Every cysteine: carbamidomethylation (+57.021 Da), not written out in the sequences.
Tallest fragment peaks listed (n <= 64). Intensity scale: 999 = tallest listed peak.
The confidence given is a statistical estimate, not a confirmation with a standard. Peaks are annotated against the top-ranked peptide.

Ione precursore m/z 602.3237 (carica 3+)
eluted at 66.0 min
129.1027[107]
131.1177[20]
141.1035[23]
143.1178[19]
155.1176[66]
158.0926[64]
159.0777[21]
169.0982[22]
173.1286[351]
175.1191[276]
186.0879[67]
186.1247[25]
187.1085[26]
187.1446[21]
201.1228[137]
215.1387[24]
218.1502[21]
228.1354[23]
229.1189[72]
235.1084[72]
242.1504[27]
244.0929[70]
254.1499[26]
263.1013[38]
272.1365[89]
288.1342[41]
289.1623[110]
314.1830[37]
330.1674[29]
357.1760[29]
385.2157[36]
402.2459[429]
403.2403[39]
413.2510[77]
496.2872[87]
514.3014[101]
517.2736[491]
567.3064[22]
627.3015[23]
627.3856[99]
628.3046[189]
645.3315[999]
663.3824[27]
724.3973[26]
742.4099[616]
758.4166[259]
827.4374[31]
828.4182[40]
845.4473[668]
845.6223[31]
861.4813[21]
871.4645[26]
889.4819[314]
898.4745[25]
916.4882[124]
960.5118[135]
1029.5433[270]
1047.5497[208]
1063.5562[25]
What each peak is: y1 175.1191, y2 289.1623, y3 402.2459, y4 517.2736, y5 645.3315, y6 758.4166, y7 845.4473, y8 916.4882, y9 1063.5562, b2 186.1247, b3 314.1830, b4 413.2510, b5 514.3014, b6 627.3856, b7 742.4099, b8 889.4819, b9 960.5118, b10 1047.5497, y1-NH3 158.0926, y2-NH3 272.1365, y3-NH3 385.2157, y5-NH3 628.3046, y7-H2O 827.4374, y7-NH3 828.4182, y8-H2O 898.4745, b2-NH3 169.0982, b5-H2O 496.2872, b7-H2O 724.3973, b8-H2O 871.4645, b10-H2O 1029.5433, a8 861.4813, internal-AS 159.0777, internal-VT-CO 173.1286, internal-GQ 186.0879, internal-TI-CO 187.1446, internal-VT 201.1228, internal-TI 215.1387, internal-QV 228.1354, internal-ID 229.1189, internal-DF-CO 235.1084, internal-IQ 242.1504, internal-QD 244.0929, internal-DF 263.1013, internal-TID 330.1674, internal-IQD 357.1760
Candidate sequences:
  KGQVTIDFASIQDLNR (firm, 99%)
Mass error: +0.8 ppm | Precursor neutral mass: 1803.949 Da | Order not fixed by the main ion series: K1-G2

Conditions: The sample is from Microbacterium sp. Experimental condition: strain: HG3. Digestion enzyme: trypsin. The mass spectrometer was Q Exactive HF.